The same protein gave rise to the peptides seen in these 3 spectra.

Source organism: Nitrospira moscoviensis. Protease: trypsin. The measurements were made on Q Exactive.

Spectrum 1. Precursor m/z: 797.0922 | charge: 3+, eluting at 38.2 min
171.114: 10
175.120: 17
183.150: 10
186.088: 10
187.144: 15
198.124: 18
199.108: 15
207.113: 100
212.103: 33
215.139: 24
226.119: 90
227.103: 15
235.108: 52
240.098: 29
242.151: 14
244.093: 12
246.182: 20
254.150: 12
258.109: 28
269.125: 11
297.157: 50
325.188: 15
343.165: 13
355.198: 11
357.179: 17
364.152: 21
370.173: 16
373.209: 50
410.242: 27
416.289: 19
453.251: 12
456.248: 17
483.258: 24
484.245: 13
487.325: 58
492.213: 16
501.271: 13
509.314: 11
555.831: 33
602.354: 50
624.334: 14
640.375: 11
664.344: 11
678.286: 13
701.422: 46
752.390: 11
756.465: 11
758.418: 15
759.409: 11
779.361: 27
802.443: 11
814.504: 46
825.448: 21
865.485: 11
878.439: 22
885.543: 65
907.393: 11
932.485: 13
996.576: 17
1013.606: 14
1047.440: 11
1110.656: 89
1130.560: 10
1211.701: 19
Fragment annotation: {"y2": 246.182, "y4": 416.289, "y5": 487.325, "y6": 602.354, "y7": 701.422, "y8": 814.504, "y9": 885.543, "y10": 1013.606, "y11": 1110.656, "y11²⁺": 555.831, "y12": 1211.701, "b2": 235.108, "b3": 364.152, "b4": 492.213, "b5": 678.286, "b8": 907.393, "y10-NH3": 996.576, "a2": 207.113, "int GL": 171.114, "int GAG": 186.088, "int TI-CO": 187.144, "int PQ-CO": 198.124, "int TP": 199.108, "int TI": 215.139, "int PQ": 226.119, "int EQ-H2O": 240.098, "int AGL": 242.151, "int DAG": 244.093, "int EQ": 258.109, "int PQA": 297.157, "int VDAG": 343.165, "int DAGL": 357.179, "int GTIT": 373.209, "int PQAL": 410.242, "int PQALVD": 624.334}
Possible identities:
1. SFEQWTGAGTITPQALVDAGLVK (confidence 90%)

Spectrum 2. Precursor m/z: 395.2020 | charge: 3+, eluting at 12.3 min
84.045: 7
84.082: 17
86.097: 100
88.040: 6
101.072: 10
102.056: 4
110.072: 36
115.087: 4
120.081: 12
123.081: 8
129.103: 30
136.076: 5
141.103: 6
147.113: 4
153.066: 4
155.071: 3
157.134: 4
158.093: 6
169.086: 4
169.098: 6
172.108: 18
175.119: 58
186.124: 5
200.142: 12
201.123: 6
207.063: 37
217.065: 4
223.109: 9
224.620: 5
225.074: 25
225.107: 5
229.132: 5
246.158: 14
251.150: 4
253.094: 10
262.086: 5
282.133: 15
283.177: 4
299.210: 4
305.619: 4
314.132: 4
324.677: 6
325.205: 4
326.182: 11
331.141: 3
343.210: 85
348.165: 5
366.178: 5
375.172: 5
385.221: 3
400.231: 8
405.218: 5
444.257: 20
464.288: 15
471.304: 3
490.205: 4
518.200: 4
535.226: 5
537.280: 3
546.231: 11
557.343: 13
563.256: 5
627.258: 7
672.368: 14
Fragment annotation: {"y1": 175.119, "y2": 246.158, "y3": 343.210, "y3²⁺": 172.108, "y4": 444.257, "y5": 557.343, "y6": 672.368, "y7²⁺": 405.218, "b2": 262.086, "b3": 375.172, "b5": 627.258, "b5²⁺": 314.132, "y1-NH3": 158.093, "y2-NH3": 229.132, "y3-NH3": 326.182, "b5-CH4SO": 563.256, "b5-NH3²⁺": 305.619, "int PA-CO": 141.103, "int PA": 169.098, "int LH": 251.150, "int HD": 253.094, "int LHD": 366.178, "immonium L/I": 86.097, "immonium D": 88.040, "immonium H": 110.072}
Possible identities:
1. M[Oxidation]NLHDLTPAR (confidence 99%)

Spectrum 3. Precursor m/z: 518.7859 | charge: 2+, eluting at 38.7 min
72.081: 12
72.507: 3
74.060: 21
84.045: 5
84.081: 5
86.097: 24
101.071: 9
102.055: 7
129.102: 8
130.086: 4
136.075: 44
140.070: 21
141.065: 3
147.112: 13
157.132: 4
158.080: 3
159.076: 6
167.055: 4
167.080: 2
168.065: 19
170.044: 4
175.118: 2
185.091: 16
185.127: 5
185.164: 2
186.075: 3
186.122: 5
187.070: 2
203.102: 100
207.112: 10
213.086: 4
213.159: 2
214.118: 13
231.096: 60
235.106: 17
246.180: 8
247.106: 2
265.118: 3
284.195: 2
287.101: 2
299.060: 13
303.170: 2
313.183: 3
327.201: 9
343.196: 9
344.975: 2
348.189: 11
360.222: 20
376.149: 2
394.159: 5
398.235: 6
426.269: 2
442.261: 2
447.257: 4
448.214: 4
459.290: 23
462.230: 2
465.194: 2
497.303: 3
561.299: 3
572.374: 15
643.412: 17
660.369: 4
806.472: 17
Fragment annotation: {"y1": 147.112, "y2": 246.180, "y3": 360.222, "y4": 459.290, "y5": 572.374, "y6": 643.412, "y7": 806.472, "b2": 231.096, "b3": 394.159, "b4": 465.194, "y1-H2O": 129.102, "y1-NH3": 130.086, "y3-NH3": 343.196, "y4-NH3": 442.261, "b2-H2O": 213.086, "b3-H2O": 376.149, "a1": 74.060, "a2": 203.102, "int AI-CO": 157.132, "int AI": 185.127, "int IV-CO": 185.164, "int VN-CO": 186.122, "int YA-CO": 207.112, "int IV": 213.159, "int VN": 214.118, "int YA": 235.106, "int AIV": 284.195, "int VNV": 313.183, "int IVN": 327.201, "int YAI": 348.189, "int AIVN": 398.235, "int IVNV": 426.269, "int YAIV": 447.257, "immonium V": 72.081, "immonium E-H2O": 84.045, "immonium K-NH3": 84.081, "immonium L/I": 86.097, "immonium E": 102.055, "immonium Y": 136.075}
Possible identities:
1. TEYAIVNVK (confidence 99%)

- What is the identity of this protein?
  Large ribosomal subunit protein uL15 (rplO, A0A0K2G9M5).

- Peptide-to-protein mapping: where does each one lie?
  MNLHDLTPAR (1-10), TEYAIVNVK (72-80), SFEQWTGAGTITPQALVDAGLVK (81-103).

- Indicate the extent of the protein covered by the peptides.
  The peptides include 42 of the 149 residues of the protein (28%).